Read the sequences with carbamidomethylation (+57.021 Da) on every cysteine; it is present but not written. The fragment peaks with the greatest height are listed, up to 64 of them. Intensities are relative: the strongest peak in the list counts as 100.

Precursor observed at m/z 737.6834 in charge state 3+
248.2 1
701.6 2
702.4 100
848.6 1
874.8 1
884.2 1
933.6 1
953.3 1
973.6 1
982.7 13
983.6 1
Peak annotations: b18^2 at 982.7, y2 at 248.2
Top candidate: SEEVATKEESTEAVKETDTK (probable)
PTMs: none | Elemental formula: C90H151N23O41 | Precursor error: -7.0 ppm | Matched intensity: 11% | Bonds covered: 1 of 19 | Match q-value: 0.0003 | Observed mass: 2210.028 Da

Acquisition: Organism of origin: Oryza sativa. Sample details: material: undifferentiated cultured cells; extract: tryptic digest; fraction: IEF fraction 1. The enzyme used for digestion was trypsin. The mass spectrometer used for acquisition was LTQ Orbitrap. Fragment m/z values are accurate only to about 0.5.